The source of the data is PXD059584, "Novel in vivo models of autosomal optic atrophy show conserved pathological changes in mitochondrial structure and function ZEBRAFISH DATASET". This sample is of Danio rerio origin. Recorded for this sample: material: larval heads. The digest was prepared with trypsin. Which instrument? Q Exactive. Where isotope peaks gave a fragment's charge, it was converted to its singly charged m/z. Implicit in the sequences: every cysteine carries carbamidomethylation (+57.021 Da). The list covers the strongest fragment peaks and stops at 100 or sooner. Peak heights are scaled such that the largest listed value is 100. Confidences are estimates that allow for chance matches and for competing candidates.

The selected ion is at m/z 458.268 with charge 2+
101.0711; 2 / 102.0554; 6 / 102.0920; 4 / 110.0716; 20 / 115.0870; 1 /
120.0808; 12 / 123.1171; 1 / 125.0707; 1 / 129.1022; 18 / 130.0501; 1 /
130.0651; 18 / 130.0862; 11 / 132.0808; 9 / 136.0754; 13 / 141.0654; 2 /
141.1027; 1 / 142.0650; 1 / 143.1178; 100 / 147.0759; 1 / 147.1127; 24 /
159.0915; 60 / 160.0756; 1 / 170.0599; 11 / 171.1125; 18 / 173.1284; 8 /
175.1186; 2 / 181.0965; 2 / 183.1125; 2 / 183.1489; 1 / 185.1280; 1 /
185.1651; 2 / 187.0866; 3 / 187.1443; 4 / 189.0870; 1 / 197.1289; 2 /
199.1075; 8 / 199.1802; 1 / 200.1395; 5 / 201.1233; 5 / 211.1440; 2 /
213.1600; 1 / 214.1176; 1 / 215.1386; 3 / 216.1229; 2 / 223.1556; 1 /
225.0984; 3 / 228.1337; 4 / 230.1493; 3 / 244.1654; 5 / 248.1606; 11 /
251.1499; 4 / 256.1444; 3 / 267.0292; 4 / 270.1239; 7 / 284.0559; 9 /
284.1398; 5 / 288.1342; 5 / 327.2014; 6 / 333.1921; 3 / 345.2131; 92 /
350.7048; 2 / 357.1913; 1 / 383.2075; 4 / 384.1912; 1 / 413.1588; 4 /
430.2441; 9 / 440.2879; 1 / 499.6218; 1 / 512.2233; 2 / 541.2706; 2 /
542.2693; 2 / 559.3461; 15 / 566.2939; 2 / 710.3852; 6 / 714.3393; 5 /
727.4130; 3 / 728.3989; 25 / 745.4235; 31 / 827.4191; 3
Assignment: GIWTIPTK
Conf.: 0.98
Other candidates: none close
PTMs: none
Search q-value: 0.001
Protein: Palmitoyl-protein thioesterase ABHD10, mitochondrial (abhd10b, E7F9Y7)
Position in protein: 185-192
Precursor neutral mass: 914.521 Da
Fragment matches: 147.1127: y(1), 248.1606: y(2), 345.2131: y(3), 559.3461: y(5), 745.4235: y(6), 171.1125: b(2), 357.1913: b(3), 129.1022: y(1)-H2O, 130.0862: y(1)-NH3, 230.1493: y(2)-H2O, 327.2014: y(3)-H2O, 440.2879: y(4)-H2O, 727.4130: y(6)-H2O, 728.3989: y(6)-NH3, 143.1178: a(2), 181.0965: internal-PT-H2O, 183.1489: internal-IP-CO, 187.1443: internal-TI-CO, 197.1289: internal-TI-H2O, 199.1075: internal-PT, 211.1440: internal-IP, 215.1386: internal-TI, 270.1239: internal-WT-H2O, 288.1342: internal-WT, 159.0915: imm. W